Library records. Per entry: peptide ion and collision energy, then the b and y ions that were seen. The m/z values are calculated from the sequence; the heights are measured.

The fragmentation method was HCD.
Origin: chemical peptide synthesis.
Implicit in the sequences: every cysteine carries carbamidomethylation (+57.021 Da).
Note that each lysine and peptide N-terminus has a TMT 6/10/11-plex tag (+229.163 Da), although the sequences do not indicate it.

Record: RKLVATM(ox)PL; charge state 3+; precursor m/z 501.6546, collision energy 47
mz 132.102 intensity 0.03 [y1]
mz 193.639 intensity 0.01 [b1^2+]
mz 229.155 intensity 1.00 [y2]
mz 372.268 intensity 0.08 [b2^2+]
mz 386.271 intensity 0.12 [b1]
mz 428.810 intensity 0.18 [b3^2+]
mz 478.344 intensity 0.41 [b4^2+]
mz 513.863 intensity 0.47 [b5^2+]
mz 564.387 intensity 0.31 [b6^2+]
mz 1026.719 intensity 0.03 [b5]

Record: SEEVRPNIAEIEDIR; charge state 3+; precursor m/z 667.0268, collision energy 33
mz 175.119 intensity 0.10 [y1]
mz 288.203 intensity 1.00 [y2]
mz 403.230 intensity 0.01 [y3]
mz 415.732 intensity 0.05 [b5^2+]
mz 446.245 intensity 0.02 [b2]
mz 575.287 intensity 0.09 [b3]
mz 577.822 intensity 0.02 [b8^2+]
mz 585.312 intensity 0.01 [y10^2+]
mz 613.341 intensity 0.02 [b9^2+]
mz 674.356 intensity 0.01 [b4]
mz 677.862 intensity 0.10 [b10^2+]
mz 712.896 intensity 0.09 [y12^2+]
mz 734.404 intensity 0.03 [b11^2+]
mz 774.399 intensity 0.01 [y6]
mz 798.925 intensity 0.05 [b12^2+]
mz 845.436 intensity 0.02 [y7]
mz 856.439 intensity 0.96 [b13^2+]
mz 912.981 intensity 0.02 [b14^2+]
mz 1169.616 intensity 0.02 [y10]

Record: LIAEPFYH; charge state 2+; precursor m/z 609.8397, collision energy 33
mz 156.077 intensity 1.00 [y1]
mz 319.140 intensity 0.33 [y2]
mz 343.254 intensity 0.13 [b1]
mz 456.338 intensity 0.13 [b2]
mz 466.208 intensity 0.02 [y3]
mz 527.375 intensity 0.16 [b3]
mz 563.261 intensity 0.13 [y4]
mz 656.418 intensity 0.70 [b4]
mz 753.471 intensity 0.09 [b5]
mz 763.341 intensity 0.01 [y6]
mz 900.539 intensity 0.35 [b6]
mz 1063.603 intensity 0.16 [b7]

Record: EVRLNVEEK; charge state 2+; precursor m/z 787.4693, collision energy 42
mz 359.213 intensity 1.00 [b1]
mz 376.276 intensity 0.96 [y1]
mz 458.281 intensity 0.37 [b2]
mz 505.318 intensity 0.55 [y2]
mz 535.314 intensity 0.06 [b7^2+]
mz 558.832 intensity 0.06 [y7^2+]
mz 608.367 intensity 0.93 [y8^2+]
mz 614.382 intensity 0.34 [b3]
mz 634.361 intensity 0.32 [y3]
mz 727.466 intensity 0.08 [b4]
mz 733.429 intensity 0.21 [y4]
mz 841.509 intensity 0.13 [b5]
mz 847.472 intensity 0.26 [y5]
mz 940.578 intensity 0.08 [b6]
mz 960.556 intensity 0.23 [y6]
mz 1069.620 intensity 0.28 [b7]
mz 1198.663 intensity 0.25 [b8]

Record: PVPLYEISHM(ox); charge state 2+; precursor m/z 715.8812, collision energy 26
mz 166.053 intensity 0.11 [y1]
mz 303.112 intensity 0.47 [y2]
mz 390.144 intensity 0.47 [y3]
mz 426.291 intensity 0.41 [b2]
mz 503.228 intensity 0.19 [y4]
mz 632.271 intensity 0.05 [y5]
mz 633.358 intensity 0.65 [b9^2+]
mz 636.428 intensity 0.15 [b4]
mz 795.334 intensity 0.05 [y6]
mz 799.492 intensity 0.18 [b5]
mz 928.534 intensity 0.65 [b6]
mz 1005.471 intensity 0.26 [y8]
mz 1041.618 intensity 0.78 [b7]
mz 1128.650 intensity 1.00 [b8]
mz 1265.709 intensity 0.06 [b9]

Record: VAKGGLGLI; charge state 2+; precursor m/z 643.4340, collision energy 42
mz 132.102 intensity 0.06 [y1]
mz 245.186 intensity 0.06 [y2]
mz 302.207 intensity 0.01 [y3]
mz 329.239 intensity 0.59 [b1]
mz 400.276 intensity 0.28 [b2]
mz 407.781 intensity 0.12 [b4^2+]
mz 415.292 intensity 0.01 [y4]
mz 436.292 intensity 0.51 [b5^2+]
mz 472.313 intensity 0.02 [y5]
mz 492.834 intensity 0.41 [b6^2+]
mz 521.345 intensity 1.00 [b7^2+]
mz 577.887 intensity 0.21 [b8^2+]
mz 757.534 intensity 0.02 [b3]
mz 814.555 intensity 0.02 [b4]
mz 871.577 intensity 0.03 [b5]
mz 886.592 intensity 0.12 [y7]
mz 957.629 intensity 0.17 [y8]
mz 984.661 intensity 0.02 [b6]
mz 1041.682 intensity 0.04 [b7]

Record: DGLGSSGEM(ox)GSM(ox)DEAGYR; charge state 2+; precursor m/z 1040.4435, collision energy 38
mz 175.119 intensity 0.35 [y1]
mz 338.182 intensity 0.07 [y2]
mz 345.197 intensity 0.65 [b1]
mz 395.204 intensity 0.11 [y3]
mz 402.219 intensity 0.35 [b2]
mz 466.241 intensity 0.48 [y4]
mz 515.303 intensity 0.37 [b3]
mz 572.324 intensity 0.28 [b4]
mz 595.283 intensity 1.00 [y5]
mz 659.356 intensity 0.22 [b5]
mz 710.310 intensity 0.13 [y6]
mz 746.388 intensity 0.15 [b6]
mz 803.410 intensity 0.12 [b7]
mz 932.452 intensity 0.39 [b8]

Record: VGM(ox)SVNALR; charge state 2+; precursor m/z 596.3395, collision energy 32
mz 175.119 intensity 1.00 [y1]
mz 288.203 intensity 0.05 [y2]
mz 329.239 intensity 0.50 [b1]
mz 359.240 intensity 0.04 [y3]
mz 386.260 intensity 0.10 [b2]
mz 473.283 intensity 0.05 [y4]
mz 533.295 intensity 0.07 [b3]
mz 572.352 intensity 0.26 [y5]
mz 620.328 intensity 0.11 [b4]
mz 659.383 intensity 0.22 [y6]
mz 719.396 intensity 0.12 [b5]
mz 806.419 intensity 0.02 [y7]
mz 833.439 intensity 0.17 [b6]
mz 863.440 intensity 0.22 [y8]
mz 904.476 intensity 0.28 [b7]
mz 1017.560 intensity 0.19 [b8]

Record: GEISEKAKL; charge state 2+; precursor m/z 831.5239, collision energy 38
mz 287.192 intensity 0.20 [b1]
mz 416.234 intensity 1.00 [b2]
mz 459.331 intensity 0.26 [y4^2+]
mz 489.360 intensity 0.40 [y2]
mz 523.852 intensity 0.05 [y5^2+]
mz 529.318 intensity 0.38 [b3]
mz 551.829 intensity 0.13 [b6^2+]
mz 560.397 intensity 0.36 [y3]
mz 567.368 intensity 0.20 [y6^2+]
mz 587.348 intensity 0.11 [b7^2+]
mz 616.350 intensity 0.18 [b4]
mz 623.910 intensity 0.25 [y7^2+]
mz 688.432 intensity 0.12 [y8^2+]
mz 745.393 intensity 0.31 [b5]
mz 765.977 intensity 0.80 [b8^2+]
mz 917.655 intensity 0.28 [y4]
mz 1046.697 intensity 0.12 [y5]
mz 1102.651 intensity 0.24 [b6]
mz 1133.729 intensity 0.39 [y6]
mz 1173.688 intensity 0.20 [b7]
mz 1246.813 intensity 0.21 [y7]
mz 1375.856 intensity 0.17 [y8]

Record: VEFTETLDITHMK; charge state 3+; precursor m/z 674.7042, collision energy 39
mz 322.691 intensity 0.27 [y3^2+]
mz 329.239 intensity 0.23 [b1]
mz 373.215 intensity 0.06 [y4^2+]
mz 376.276 intensity 0.83 [y1]
mz 458.281 intensity 0.39 [b2]
mz 507.316 intensity 1.00 [y2]
mz 594.336 intensity 0.01 [y8^2+]
mz 605.350 intensity 0.33 [b3]
mz 644.375 intensity 0.40 [y3]
mz 706.397 intensity 0.33 [b4]
mz 745.423 intensity 0.25 [y4]
mz 835.440 intensity 0.52 [b5]
mz 858.507 intensity 0.06 [y5]
mz 936.488 intensity 0.31 [b6]
mz 973.534 intensity 0.08 [y6]
mz 1049.572 intensity 0.05 [b7]
mz 1086.618 intensity 0.02 [y7]
mz 1164.599 intensity 0.50 [b8]
mz 1187.666 intensity 0.02 [y8]
mz 1277.683 intensity 0.02 [b9]
mz 1378.730 intensity 0.01 [b10]